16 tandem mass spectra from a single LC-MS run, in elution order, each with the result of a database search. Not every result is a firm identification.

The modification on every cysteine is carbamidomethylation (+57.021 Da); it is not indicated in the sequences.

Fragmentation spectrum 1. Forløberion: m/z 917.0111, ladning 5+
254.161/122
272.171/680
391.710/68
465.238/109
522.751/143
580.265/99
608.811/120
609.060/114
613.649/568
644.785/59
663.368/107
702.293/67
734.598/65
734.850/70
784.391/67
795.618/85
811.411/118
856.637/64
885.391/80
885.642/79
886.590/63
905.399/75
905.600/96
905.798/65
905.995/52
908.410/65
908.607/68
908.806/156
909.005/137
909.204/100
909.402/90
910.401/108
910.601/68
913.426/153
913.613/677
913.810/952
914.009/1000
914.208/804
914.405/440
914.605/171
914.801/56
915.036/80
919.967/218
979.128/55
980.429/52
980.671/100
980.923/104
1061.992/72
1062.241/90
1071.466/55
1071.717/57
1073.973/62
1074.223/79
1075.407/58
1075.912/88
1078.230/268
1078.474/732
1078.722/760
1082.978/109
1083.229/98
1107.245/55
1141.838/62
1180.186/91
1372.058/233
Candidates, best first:
- RPSHGKHEDDEDEDEEEDQPRPDHPPQRPSRPEQQEPR, probability 90%
Bond coverage: 10 of 37
Marked peaks:
- 914.009: prec-NH3^5 2nd isotope
- 913.810: prec-NH3^5 isotope
- 914.208: prec-NH3^5 3rd isotope
- 272.171: y_2+
- 913.613: prec-NH3^5
- 613.649: y_15+++
- 1372.058: b_23++
- 919.967: y_15++
- 522.751: b_9++
- 254.161: b_2+
- 811.411: y_20+++
- 465.238: b_8++
- 663.368: b_6+
- 580.265: b_10++
- 1075.912: b_18++ isotope
- 915.036: b_23+++
- 391.710: b_7-H2O++
- 702.293: b_12++
- 644.785: b_11++
- 1075.407: b_18++

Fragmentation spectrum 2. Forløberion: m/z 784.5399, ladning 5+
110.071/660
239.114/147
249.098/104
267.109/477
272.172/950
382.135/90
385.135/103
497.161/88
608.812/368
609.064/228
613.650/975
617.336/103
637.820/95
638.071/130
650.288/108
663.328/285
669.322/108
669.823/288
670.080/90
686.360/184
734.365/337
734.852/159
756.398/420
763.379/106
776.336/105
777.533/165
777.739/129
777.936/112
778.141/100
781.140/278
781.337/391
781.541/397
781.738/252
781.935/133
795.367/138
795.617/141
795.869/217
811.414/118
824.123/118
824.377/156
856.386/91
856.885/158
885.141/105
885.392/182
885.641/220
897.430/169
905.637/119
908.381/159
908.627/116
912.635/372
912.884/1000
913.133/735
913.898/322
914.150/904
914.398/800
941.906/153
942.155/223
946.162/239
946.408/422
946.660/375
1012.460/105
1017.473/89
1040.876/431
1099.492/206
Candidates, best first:
- HEDDEDEDEEEDQPRPDHPPQRPSRPEQQEPR, probability 60%
Marked peaks:
- 613.650: y_15+++
- 272.172: y_2+
- 110.071: imm(H)
- 267.109: b_2+
- 1040.876: b_17++
- 781.541: prec-NH3^5 2nd isotope
- 781.337: prec-NH3^5 isotope
- 781.140: prec-NH3^5
- 781.738: prec-NH3^5 3rd isotope
- 239.114: a_2+
- 811.414: y_20+++
- 249.098: b_2-H2O+
- 382.135: b_3+
- 497.161: b_4+

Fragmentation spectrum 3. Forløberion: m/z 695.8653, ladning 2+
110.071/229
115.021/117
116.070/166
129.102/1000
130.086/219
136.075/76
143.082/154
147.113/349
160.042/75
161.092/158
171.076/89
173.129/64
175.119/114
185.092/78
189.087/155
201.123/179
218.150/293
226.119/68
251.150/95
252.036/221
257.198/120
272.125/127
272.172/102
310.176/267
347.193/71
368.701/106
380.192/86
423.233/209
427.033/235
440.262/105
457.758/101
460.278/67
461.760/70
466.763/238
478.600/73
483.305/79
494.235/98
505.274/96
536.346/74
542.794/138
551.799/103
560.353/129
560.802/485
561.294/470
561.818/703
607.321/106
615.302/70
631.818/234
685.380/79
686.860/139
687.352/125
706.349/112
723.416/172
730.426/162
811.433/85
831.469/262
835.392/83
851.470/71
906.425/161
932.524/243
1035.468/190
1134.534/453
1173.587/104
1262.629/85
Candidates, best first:
- KKVEAEMDLEAK, probability 99%
Bond coverage: 10 of 11 | Protein's organism: Glycine max
Marked peaks:
- 129.102: y_1-H2O+
- 1134.534: y_10+
- 147.113: y_1+
- 218.150: y_2+
- 631.818: y_11++
- 130.086: y_1-NH3+
- 1035.468: y_9+
- 201.123: y_2-NH3+
- 906.425: y_8+
- 686.860: prec-H2O++
- 687.352: prec-NH3++
- 257.198: b_2+
- 706.349: y_6+
- 1173.587: b_10+
- 1262.629: y_11+
- 835.392: y_7+
- 685.380: b_6+
- 347.193: y_3+
- 460.278: y_4+

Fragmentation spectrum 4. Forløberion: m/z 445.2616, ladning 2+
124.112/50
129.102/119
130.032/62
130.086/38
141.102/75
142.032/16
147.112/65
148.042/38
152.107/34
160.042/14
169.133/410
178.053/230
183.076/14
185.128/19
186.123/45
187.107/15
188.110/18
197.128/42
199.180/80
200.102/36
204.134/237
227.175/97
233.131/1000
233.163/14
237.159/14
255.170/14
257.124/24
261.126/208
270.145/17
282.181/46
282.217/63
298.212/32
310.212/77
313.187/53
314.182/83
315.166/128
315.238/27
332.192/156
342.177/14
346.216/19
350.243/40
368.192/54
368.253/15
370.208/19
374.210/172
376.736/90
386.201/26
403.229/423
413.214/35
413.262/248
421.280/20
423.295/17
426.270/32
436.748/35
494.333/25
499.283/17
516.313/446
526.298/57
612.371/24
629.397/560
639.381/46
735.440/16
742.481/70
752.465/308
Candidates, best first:
- M(ox)IIIAQGK, probability 99%
Bond coverage: 7 of 7 | Protein's organism: Glycine max
Marked peaks:
- 233.131: a_2+
- 629.397: y_6+
- 516.313: y_5+
- 403.229: y_4+
- 413.262: prec-CH4SO++
- 204.134: y_2+
- 261.126: b_2+
- 374.210: b_3+
- 332.192: y_3+
- 315.166: y_3-NH3+
- 129.102: y_1-H2O+
- 227.175: II internal
- 314.182: y_3-H2O+
- 199.180: II-CO internal
- 310.212: b_3-CH4SO+
- 742.481: y_7+
- 147.112: y_1+
- 313.187: IAQ internal
- 186.123: y_2-H2O+
- 197.128: b_2-CH4SO+
- 130.086: y_1-NH3+
- 200.102: AQ internal
- 436.748: prec-NH3++
- 298.212: IIA internal
- 426.270: IIAQ internal
- 386.201: y_4-NH3+
- 494.333: b_5-CH4SO+
- 612.371: y_6-NH3+
- 257.124: AQG internal
- 370.208: IAQG internal
- 185.128: IA internal
- 346.216: a_3+
- 499.283: y_5-NH3+
- 423.295: b_4-CH4SO+
- 187.107: y_2-NH3+

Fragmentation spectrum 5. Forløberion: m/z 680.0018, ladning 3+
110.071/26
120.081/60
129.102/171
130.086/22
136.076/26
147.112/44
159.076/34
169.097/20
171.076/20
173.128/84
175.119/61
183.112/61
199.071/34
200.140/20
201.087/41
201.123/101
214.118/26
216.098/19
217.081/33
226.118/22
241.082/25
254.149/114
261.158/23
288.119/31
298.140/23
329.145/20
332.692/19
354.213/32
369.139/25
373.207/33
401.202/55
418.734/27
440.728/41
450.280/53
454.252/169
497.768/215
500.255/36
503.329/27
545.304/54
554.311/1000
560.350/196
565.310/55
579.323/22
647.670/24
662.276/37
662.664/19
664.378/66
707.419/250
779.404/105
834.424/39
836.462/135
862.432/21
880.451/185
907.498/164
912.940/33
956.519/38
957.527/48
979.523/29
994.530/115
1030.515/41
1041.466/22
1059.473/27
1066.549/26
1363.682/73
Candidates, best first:
- VNDM(ox)AKPEASVTDVDFKR, probability 99%
Bond coverage: 11 of 17 | Protein's organism: Glycine max
Marked peaks:
- 880.451: y_7+
- 779.404: y_6+
- 1363.682: y_12+
- 664.378: y_5+
- 175.119: y_1+
- 120.081: imm(F)
- 565.310: y_4+
- 450.280: y_3+
- 440.728: y_7++
- 912.940: y_16++
- 979.523: y_8+
- 1059.473: b_10+
- 214.118: b_2+
- 1066.549: y_9+
- 1041.466: b_10-H2O+
- 862.432: y_7-H2O+
- 329.145: b_3+
- 332.692: y_5++

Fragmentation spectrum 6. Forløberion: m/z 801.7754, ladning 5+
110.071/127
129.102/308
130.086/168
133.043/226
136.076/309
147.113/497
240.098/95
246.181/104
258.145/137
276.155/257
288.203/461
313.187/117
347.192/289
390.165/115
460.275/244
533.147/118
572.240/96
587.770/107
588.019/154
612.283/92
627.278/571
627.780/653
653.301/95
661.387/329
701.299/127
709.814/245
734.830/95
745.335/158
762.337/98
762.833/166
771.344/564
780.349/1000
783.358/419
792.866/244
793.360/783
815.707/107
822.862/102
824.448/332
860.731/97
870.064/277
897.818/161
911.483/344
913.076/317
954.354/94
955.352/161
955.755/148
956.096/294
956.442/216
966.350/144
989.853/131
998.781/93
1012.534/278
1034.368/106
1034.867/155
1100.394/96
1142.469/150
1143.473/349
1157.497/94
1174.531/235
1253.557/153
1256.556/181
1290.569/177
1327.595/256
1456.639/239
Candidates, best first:
- (ac)-AELHYQQQHQYPHRYPNDPYEQQTSYSTQVVK, probability 90%
Bond coverage: 14 of 31 | Protein's organism: Glycine max
Marked peaks:
- 147.113: y_1+
- 783.358: b_12++
- 911.483: y_8+
- 824.448: y_7+
- 661.387: y_6+
- 913.076: b_21+++
- 136.076: imm(Y)
- 129.102: y_1-H2O+
- 956.096: b_22+++ isotope
- 1012.534: y_9+
- 870.064: b_20+++
- 1174.531: b_18++
- 130.086: y_1-NH3+
- 955.755: b_22+++
- 110.071: imm(H)
- 390.165: PYE internal
- 815.707: b_19+++
- 246.181: y_2+
- 653.301: b_10++
- 734.830: b_11++

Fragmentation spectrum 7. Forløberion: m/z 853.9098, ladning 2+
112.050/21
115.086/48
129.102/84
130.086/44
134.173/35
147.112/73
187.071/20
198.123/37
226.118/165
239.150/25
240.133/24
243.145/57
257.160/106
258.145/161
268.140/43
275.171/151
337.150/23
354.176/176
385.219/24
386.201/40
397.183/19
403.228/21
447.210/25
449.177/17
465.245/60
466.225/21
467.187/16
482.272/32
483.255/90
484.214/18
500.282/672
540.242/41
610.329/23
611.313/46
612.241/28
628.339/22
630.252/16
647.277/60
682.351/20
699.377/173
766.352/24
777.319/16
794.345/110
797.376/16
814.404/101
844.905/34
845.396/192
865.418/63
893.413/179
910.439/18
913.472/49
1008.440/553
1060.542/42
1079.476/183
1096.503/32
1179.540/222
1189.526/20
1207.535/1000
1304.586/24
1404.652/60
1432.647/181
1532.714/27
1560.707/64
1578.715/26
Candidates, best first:
- (pyro)-QRESYFVDAQPQQK, probability 99%
Bond coverage: 12 of 13
Marked peaks:
- 1207.535: b_10+
- 500.282: y_4+
- 1008.440: b_8+
- 1179.540: a_10+
- 845.396: prec-NH3++
- 1079.476: b_9+
- 1432.647: b_12+
- 893.413: b_7+
- 354.176: QPQ internal
- 699.377: y_6+
- 226.118: QP internal
- 258.145: y_2-NH3+
- 275.171: y_2+
- 794.345: b_6+
- 257.160: y_2-H2O+
- 814.404: y_7+
- 483.255: y_4-NH3+
- 129.102: y_1-H2O+
- 147.112: y_1+
- 1560.707: b_13+
- 865.418: a_7+
- 647.277: b_5+
- 1404.652: a_12+
- 913.472: y_8+
- 611.313: y_5-NH3+
- 130.086: y_1-NH3+
- 268.140: b_2+
- 1060.542: y_9+
- 540.242: b_9++
- 386.201: y_3-NH3+
- 198.123: QP-CO internal
- 844.905: prec-H2O++
- 482.272: y_4-H2O+
- 1532.714: a_13+
- 447.210: b_7++
- 385.219: y_3-H2O+
- 766.352: a_6+
- 1304.586: b_11+
- 628.339: y_5+
- 403.228: y_3+
- 187.071: DA internal
- 1189.526: b_10-H2O+
- 682.351: y_6-NH3+
- 397.183: b_3+
- 484.214: b_4+
- 797.376: y_7-NH3+
- 777.319: b_6-NH3+
- 630.252: b_5-NH3+
- 467.187: b_4-NH3+

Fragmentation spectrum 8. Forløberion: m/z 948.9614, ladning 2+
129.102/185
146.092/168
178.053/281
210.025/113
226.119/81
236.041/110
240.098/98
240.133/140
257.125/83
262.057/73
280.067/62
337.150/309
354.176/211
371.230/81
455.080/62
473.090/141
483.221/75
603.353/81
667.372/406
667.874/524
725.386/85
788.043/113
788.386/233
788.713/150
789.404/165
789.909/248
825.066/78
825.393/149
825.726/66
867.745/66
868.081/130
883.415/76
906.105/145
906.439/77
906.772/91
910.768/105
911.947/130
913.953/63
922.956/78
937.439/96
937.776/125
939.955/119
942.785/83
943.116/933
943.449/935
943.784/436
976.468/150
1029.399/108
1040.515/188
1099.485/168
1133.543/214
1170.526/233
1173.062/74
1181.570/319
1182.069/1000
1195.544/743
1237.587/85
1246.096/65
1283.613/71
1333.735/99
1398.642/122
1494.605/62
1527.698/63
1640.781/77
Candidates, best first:
- EKLQDIASEAGQYSTEK, probability 90%
Bond coverage: 6 of 16
Marked peaks:
- 1170.526: y_11+
- 129.102: y_1-H2O+
- 1099.485: y_10+
- 240.133: b_2-H2O+
- 1398.642: y_13+
- 939.955: prec-H2O++
- 371.230: b_3+
- 883.415: y_8+
- 1283.613: y_12+

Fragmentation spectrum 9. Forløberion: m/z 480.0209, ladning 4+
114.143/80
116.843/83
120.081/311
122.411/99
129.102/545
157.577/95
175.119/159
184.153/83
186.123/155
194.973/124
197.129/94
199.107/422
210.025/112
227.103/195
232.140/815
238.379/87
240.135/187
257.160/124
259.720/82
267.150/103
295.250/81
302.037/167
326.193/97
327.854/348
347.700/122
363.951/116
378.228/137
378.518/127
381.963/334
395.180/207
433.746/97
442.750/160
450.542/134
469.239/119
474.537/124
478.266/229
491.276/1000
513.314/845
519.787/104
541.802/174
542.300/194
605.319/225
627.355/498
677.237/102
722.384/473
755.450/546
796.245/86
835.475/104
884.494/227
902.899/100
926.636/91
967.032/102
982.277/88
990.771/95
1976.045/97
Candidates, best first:
- LGKFFEITPEKNPQLR, probability 99%
Bond coverage: 8 of 15
Marked peaks:
- 491.276: y_8++
- 513.314: y_4+
- 755.450: y_6+
- 627.355: y_5+
- 722.384: b_6+
- 199.107: TP internal
- 327.854: y_8+++
- 120.081: imm(F)
- 884.494: y_7+
- 227.103: PE internal
- 542.300: y_9++ isotope
- 541.802: y_9++
- 442.750: y_7++
- 175.119: y_1+
- 186.123: GK internal
- 378.228: y_6++
- 257.160: y_4++
- 469.239: PEKN internal
- 835.475: b_7+
- 433.746: y_7-H2O++

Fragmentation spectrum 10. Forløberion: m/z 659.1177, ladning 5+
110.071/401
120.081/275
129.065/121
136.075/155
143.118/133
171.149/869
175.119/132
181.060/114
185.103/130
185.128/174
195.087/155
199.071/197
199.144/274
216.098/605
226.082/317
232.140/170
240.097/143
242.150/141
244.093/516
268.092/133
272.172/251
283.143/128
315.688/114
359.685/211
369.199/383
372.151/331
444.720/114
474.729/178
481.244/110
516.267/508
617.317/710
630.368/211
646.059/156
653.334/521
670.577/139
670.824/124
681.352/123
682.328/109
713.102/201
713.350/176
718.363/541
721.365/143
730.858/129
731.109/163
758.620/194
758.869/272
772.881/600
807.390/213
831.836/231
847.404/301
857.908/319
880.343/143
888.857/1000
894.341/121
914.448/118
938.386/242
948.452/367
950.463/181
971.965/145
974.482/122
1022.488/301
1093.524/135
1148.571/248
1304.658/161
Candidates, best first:
- NEQAGLVGHQDVTDITGDHGVTVTETTFHGR, probability 99%
Bond coverage: 19 of 30 | Protein's organism: Glycine max
Marked peaks:
- 617.317: y_5+
- 216.098: a_2+
- 718.363: y_6+
- 244.093: b_2+
- 516.267: y_4+
- 110.071: imm(H)
- 369.199: y_3+
- 948.452: y_8+
- 372.151: b_3+
- 857.908: y_16++
- 226.082: b_2-H2O+
- 1022.488: y_19++
- 847.404: y_7+
- 120.081: imm(F)
- 1148.571: y_10+
- 807.390: y_15++
- 359.685: y_6++
- 950.463: y_27+++
- 474.729: y_8++
- 232.140: y_2+
- 1304.658: y_12+
- 195.087: GH internal
- 971.965: y_18++
- 721.365: y_13++
- 242.150: AGL internal
- 175.119: y_1+
- 185.103: y_3++
- 283.143: y_7+++
- 129.065: AG internal
- 914.448: y_17++
- 444.720: b_9-H2O++
- 481.244: y_13+++

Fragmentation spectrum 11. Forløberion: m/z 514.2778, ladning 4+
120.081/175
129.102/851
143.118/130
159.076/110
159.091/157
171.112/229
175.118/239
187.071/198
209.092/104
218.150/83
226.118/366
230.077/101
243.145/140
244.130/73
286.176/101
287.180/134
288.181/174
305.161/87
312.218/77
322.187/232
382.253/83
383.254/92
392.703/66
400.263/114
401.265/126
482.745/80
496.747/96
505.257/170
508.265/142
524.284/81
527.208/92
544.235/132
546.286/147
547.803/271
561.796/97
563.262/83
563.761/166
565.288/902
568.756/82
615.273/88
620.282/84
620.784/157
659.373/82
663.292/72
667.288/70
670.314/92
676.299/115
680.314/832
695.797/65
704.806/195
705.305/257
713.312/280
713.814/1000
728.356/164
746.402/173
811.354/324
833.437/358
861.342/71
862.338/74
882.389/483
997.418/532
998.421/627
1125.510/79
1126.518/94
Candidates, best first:
- KFTFAGKDNIVSSLDNVAK, probability 90%
Bond coverage: 8 of 18
Marked peaks:
- 129.102: y_1-H2O+
- 833.437: y_8+
- 120.081: imm(F)
- 746.402: y_7+
- 505.257: b_9++
- 546.286: y_5+
- 561.796: b_10++
- 496.747: b_9-NH3++
- 218.150: y_2+
- 659.373: y_6+
- 524.284: b_4+
Likely also present: IGENKDAMDGWFR/3 at m/z 513.57, with b_2+ 171.112, y_1+ 175.118, y_2+ 322.187, y_3+ 508.265, y_4+ 565.288, y_5+ 680.314, b_7+ 728.356, y_6+ 811.354, y_7+ 882.389, y_8+ 997.418, y_9+ 1125.510

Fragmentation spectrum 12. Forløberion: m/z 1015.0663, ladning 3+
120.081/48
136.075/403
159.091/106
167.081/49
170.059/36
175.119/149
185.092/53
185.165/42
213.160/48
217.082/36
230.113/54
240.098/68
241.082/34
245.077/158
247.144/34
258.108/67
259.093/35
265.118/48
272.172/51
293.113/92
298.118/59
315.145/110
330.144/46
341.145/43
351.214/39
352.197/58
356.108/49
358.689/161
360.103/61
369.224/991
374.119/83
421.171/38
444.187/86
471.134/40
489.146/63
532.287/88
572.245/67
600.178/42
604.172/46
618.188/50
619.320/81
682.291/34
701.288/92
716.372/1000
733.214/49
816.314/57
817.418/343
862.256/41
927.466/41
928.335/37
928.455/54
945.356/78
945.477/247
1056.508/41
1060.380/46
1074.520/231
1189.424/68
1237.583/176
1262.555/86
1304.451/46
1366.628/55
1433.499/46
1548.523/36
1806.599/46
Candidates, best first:
- WQEQEDEDEDEDEEYEQTPSYPPR, probability 99%
Bond coverage: 22 of 23 | Protein's organism: Glycine max
Marked peaks:
- 716.372: y_6+
- 369.224: y_3+
- 136.075: imm(Y)
- 817.418: y_7+
- 945.477: y_8+
- 1074.520: y_9+
- 1237.583: y_10+
- 358.689: y_6++
- 245.077: ED internal
- 175.119: y_1+
- 315.145: b_2+
- 159.091: imm(W)
- 293.113: EY internal
- 701.288: b_5+
- 532.287: y_4+
- 444.187: b_3+
- 374.119: EDE internal
- 619.320: y_5+
- 945.356: b_7+
- 240.098: QE-H2O internal
- 1189.424: b_9+
- 572.245: b_4+
- 258.108: QE internal
- 489.146: EDED internal
- 360.103: DED internal
- 298.118: b_2-NH3+
- 352.197: y_3-NH3+
- 816.314: b_6+
- 1366.628: y_11+
- 928.455: y_8-NH3+
- 230.113: QT internal
- 185.092: PS internal
- 272.172: y_2+
- 167.081: PS-H2O internal
- 356.108: EDE-H2O internal
- 265.118: EY-CO internal
- 1806.599: b_14+
- 1304.451: b_10+
- 1060.380: b_8+
- 1433.499: b_11+
- 1056.508: y_9-H2O+
- 927.466: y_8-H2O+
- 351.214: y_3-H2O+
- 421.171: YEQ internal
- 928.335: b_7-NH3+
- 1548.523: b_12+
- 217.082: ED-CO internal
- 259.093: EE internal
- 241.082: EE-H2O internal

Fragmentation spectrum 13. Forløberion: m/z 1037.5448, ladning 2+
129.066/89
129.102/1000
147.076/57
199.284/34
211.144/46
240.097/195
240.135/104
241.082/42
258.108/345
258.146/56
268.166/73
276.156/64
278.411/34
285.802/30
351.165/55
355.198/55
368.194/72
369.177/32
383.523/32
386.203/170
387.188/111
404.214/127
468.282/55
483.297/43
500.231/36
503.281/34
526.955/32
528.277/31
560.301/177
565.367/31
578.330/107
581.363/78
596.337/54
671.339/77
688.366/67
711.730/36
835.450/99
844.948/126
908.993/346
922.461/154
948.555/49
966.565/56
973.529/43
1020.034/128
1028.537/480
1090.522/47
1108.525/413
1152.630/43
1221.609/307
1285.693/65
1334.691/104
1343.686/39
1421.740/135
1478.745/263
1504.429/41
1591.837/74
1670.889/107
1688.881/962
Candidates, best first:
- EQKPLGSIIGESFQGVQEK, probability 99%
Bond coverage: 14 of 18 | Protein's organism: Glycine max
Marked peaks:
- 129.102: y_1-H2O+
- 1688.881: y_16+
- 1028.537: prec-H2O++
- 1108.525: y_10+
- 908.993: y_17++
- 258.108: b_2+
- 1221.609: y_11+
- 1478.745: y_14+
- 240.097: b_2-H2O+
- 560.301: y_5+
- 386.203: b_3+
- 922.461: y_8+
- 1421.740: y_13+
- 404.214: y_3+
- 844.948: y_16++
- 387.188: y_3-NH3+
- 578.330: b_5-H2O+
- 1670.889: b_16+
- 1334.691: y_12+
- 581.363: PLGSII internal
- 671.339: y_6-NH3+
- 1591.837: y_15+
- 268.166: PLG internal
- 368.194: b_3-H2O+
- 688.366: y_6+
- 276.156: y_2+
- 966.565: b_9+
- 258.146: y_2-H2O+
- 468.282: PLGSI internal
- 355.198: PLGS internal
- 596.337: b_5+
- 948.555: b_9-H2O+
- 1090.522: y_10-H2O+
- 211.144: PL internal
- 1152.630: b_11+
- 241.082: b_2-NH3+
- 503.281: y_4+
- 369.177: b_3-NH3+

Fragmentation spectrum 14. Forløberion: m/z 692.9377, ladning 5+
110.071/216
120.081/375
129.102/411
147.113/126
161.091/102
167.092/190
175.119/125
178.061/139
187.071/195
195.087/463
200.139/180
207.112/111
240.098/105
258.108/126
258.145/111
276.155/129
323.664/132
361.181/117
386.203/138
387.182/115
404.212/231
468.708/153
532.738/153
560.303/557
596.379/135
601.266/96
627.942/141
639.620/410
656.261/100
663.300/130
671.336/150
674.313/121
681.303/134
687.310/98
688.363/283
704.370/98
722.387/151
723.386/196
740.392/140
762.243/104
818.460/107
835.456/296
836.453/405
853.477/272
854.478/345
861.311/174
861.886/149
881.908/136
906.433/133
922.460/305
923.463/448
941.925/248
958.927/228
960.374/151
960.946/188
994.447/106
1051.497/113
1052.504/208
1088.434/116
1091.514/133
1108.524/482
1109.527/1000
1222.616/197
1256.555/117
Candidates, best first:
- ATGSNVITPGGLAAMAQSAAAYNADCKHDQDKVK, probability 60%
Marked peaks:
- 129.102: y_1-H2O+
- 110.071: imm(H)
- 960.946: y_17++
- 881.908: y_15++
- 906.433: y_26+++
- 147.113: y_1+
- 1051.497: y_19-H2O++
Likely also present: EQKPLGSIIGESFQGVQEK/3 at m/z 692.03, with b_2+ 258.108, y_2+ 276.155, b_3+ 386.203, y_3+ 404.212, y_5+ 560.303, y_6+ 688.363, b_7+ 740.392, b_8+ 853.477, y_8+ 922.460, y_10+ 1108.524

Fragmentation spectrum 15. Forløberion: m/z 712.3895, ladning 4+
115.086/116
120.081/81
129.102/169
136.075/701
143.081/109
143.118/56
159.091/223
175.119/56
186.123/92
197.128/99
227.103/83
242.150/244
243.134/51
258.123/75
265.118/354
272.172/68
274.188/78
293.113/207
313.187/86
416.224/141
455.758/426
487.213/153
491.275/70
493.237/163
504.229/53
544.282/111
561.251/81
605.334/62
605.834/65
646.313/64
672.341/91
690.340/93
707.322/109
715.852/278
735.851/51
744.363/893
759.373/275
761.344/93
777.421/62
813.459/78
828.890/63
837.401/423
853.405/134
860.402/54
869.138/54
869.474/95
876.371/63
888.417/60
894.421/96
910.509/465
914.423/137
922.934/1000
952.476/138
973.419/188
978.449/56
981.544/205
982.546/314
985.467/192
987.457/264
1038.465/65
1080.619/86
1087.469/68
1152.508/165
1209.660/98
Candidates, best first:
- AAVAWEAGKPLSIETIEVAPPQKGEVR, probability 90%
Bond coverage: 10 of 26
Marked peaks:
- 910.509: y_8+
- 455.758: y_8++
- 242.150: b_3+
- 159.091: imm(W)
- 981.544: y_9+
- 115.086: a_2+
- 143.081: b_2+
- 1209.660: y_11+
- 869.474: y_24+++ isotope
- 1080.619: y_10+
- 313.187: b_4+
- 274.188: y_2+
- 813.459: y_7+
- 491.275: y_9++
- 605.834: y_11++ isotope
- 605.334: y_11++
- 175.119: y_1+
- 869.138: y_24+++

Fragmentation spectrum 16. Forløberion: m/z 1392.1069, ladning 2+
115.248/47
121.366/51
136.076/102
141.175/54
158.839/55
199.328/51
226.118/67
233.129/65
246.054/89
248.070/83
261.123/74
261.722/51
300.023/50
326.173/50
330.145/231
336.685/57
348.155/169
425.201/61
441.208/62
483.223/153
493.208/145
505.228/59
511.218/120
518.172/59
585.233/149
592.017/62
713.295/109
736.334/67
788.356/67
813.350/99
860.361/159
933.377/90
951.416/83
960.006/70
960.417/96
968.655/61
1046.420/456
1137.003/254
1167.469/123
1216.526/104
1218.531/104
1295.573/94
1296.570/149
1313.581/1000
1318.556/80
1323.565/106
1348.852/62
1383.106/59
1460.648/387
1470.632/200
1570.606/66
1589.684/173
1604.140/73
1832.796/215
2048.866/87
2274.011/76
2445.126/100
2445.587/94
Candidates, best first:
- YPSYPQSQGWEFPGIGEFQCYDK, probability 99%
Bond coverage: 14 of 22
Marked peaks:
- 1313.581: y_11+
- 1046.420: y_8+
- 1460.648: y_12+
- 1137.003: y_19++
- 330.145: b_3-H2O+
- 1832.796: y_15+
- 1470.632: b_12+
- 1589.684: y_13+
- 348.155: b_3+
- 860.361: y_6+
- 483.223: a_4+
- 585.233: y_4+
- 1296.570: y_11-NH3+
- 493.208: b_4-H2O+
- 511.218: b_4+
- 713.295: y_5+
- 1323.565: b_11+
- 1218.531: y_20++
- 1216.526: y_10+
- 136.076: imm(Y)
- 1295.573: y_11-H2O+
- 951.416: b_8+
- 261.123: b_2+
- 736.334: b_6+
- 226.118: PQ internal
- 233.129: a_2+
- 441.208: PQSQ internal
- 425.201: y_3+
- 1383.106: prec-H2O++

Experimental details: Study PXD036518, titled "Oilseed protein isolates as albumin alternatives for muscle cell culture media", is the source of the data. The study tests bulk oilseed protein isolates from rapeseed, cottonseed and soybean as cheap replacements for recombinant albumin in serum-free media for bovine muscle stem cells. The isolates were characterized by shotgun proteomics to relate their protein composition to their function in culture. Recorded for this sample: organism: Glycine max; material: soybean protein isolate; extract: alkaline extraction, acid precipitation, soluble at pH 7.2, ultrafiltration 3 kDa. The enzyme used for digestion was trypsin. Instrument = Orbitrap Exploris 480; fragmentation = HCD.